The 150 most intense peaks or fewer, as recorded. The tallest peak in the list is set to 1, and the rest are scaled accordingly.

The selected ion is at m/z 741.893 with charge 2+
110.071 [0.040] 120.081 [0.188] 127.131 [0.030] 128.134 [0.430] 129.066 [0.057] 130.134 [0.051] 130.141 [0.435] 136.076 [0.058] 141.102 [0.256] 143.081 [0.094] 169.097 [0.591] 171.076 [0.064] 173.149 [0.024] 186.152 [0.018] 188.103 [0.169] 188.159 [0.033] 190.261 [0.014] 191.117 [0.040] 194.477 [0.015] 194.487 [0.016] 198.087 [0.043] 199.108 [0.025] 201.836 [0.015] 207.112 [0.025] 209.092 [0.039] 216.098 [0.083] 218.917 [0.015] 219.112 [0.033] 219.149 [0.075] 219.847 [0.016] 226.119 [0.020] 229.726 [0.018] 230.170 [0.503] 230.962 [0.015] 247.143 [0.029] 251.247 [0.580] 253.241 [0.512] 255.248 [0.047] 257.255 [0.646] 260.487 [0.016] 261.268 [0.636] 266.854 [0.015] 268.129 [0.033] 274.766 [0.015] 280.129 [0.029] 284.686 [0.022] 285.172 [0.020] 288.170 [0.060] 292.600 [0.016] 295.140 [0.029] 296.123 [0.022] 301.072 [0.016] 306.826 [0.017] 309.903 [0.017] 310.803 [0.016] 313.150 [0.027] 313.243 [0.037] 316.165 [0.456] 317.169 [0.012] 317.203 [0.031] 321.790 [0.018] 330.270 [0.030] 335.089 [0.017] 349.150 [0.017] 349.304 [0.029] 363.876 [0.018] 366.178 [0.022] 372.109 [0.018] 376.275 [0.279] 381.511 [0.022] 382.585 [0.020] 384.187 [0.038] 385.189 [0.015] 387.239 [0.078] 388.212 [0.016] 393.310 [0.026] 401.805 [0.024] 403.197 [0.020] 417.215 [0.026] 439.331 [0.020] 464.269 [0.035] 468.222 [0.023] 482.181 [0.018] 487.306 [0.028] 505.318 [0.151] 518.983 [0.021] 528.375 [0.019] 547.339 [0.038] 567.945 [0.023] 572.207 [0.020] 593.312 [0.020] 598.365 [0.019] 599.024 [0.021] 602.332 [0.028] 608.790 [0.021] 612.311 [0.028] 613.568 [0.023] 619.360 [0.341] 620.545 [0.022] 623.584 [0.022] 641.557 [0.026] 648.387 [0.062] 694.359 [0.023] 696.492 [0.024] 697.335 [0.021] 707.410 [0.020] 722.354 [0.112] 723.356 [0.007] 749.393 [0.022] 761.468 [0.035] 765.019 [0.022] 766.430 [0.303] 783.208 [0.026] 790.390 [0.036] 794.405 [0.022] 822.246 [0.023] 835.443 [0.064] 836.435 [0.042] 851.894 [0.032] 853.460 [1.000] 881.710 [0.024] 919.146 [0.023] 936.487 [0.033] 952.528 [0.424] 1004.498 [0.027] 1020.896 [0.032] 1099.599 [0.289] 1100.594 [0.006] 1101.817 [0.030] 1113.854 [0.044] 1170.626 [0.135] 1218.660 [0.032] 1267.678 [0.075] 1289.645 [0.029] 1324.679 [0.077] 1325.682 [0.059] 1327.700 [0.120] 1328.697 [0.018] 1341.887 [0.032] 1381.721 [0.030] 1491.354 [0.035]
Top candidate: NTPAFVSFNEK[TMT6plex], 99%
PTMs: a TMT 6/10/11-plex tag on K11
Calculated mass: 1481.7717 Da
Intensity explained: 48%
Measured neutral mass: 1481.771 Da
Residues the ladder does not order: N1-T2
Annotated peaks:
  120.08 immonium F
  127.13 reporter ion
  128.13 reporter ion
  130.13 reporter ion
  130.14 reporter ion
  188.10 a2
  198.09 b2-18
  216.10 b2
  230.17 cleaved tag
  295.14 b3-18
  296.12 b3-17
  313.15 b3
  316.17 internal PAF
  317.17 internal PAF iso1
  349.15 internal SFN
  366.18 b4-18
  376.28 y1
  384.19 b4
  385.19 b4 iso1
  417.22 internal TPAF
  487.31 y2-18
  505.32 y2
  602.33 y3-17
  612.31 b6-18
  619.36 y3
  766.43 y4
  835.44 y5-18
  836.44 y5-17
  853.46 y5
  952.53 y6
  1099.60 y7
  1100.59 y7 iso1
  1170.63 y8
  1267.68 y9

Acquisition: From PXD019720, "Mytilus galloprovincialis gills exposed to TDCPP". Sample source (organism): Mytilus galloprovincialis. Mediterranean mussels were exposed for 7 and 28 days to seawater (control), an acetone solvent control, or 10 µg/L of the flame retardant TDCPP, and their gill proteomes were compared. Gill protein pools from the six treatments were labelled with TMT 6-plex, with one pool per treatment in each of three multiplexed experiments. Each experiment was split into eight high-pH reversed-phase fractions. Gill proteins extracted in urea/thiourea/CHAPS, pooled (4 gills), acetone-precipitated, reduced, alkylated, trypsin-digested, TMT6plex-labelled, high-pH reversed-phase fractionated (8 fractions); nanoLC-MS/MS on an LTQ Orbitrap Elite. Experimental condition: run type: fraction series; material: gills; mixed conditions: control, solvent control (acetone) and TDCPP 10 µg/L at 7 and 28 days; extract: high pH reversed-phase peptide fraction; fraction: fraction 4. The proteins had been digested by trypsin. MS/MS acquired on LTQ Orbitrap Elite.